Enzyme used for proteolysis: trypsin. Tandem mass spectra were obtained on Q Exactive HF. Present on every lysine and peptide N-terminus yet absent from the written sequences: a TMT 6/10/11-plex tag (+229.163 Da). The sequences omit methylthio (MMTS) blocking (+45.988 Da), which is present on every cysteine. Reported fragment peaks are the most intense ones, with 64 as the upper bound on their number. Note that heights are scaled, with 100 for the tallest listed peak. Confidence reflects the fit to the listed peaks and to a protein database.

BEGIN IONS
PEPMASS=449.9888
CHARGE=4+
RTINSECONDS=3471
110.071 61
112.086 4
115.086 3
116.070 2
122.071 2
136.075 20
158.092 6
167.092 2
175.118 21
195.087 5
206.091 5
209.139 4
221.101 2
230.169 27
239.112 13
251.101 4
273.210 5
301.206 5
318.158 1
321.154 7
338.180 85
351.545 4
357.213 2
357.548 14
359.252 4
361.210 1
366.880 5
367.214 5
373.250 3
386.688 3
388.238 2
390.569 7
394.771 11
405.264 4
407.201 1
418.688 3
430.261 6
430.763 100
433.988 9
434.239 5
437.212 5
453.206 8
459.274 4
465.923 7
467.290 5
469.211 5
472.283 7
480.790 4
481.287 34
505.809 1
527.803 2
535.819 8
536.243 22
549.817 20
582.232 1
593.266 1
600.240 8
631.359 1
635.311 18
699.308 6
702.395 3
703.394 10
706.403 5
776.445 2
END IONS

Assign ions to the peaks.
y1 = 175.12; y2 = 338.18; y3 = 453.21; y4 = 600.24; y5 = 699.31; y6^2 = 418.69; y7^2 = 469.21; b1 = 301.21; b2 = 388.24; b3^2 = 373.25; b4^2 = 430.76; b5^2 = 481.29; b6^2 = 549.82; b6^3 = 366.88; y1-17 = 158.09; y2-17 = 321.15; y4-64 = 536.24; y4-18 = 582.23; y5-64 = 635.31; y6-64^2 = 386.69; y7-64^2 = 437.21; b5-18^2 = 472.28; a1 = 273.21; p-64^4 = 433.99; internal-TH-18 = 221.10; internal-TH = 239.11; imm. H = 110.07; imm. R-17 = 112.09; imm. Y = 136.08; whole tag = 230.17; b6^3 M+1 = 367.21; p-64^4 M+1 = 434.24

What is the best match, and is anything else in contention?
ASKDTHVM(ox)DYR - 0.99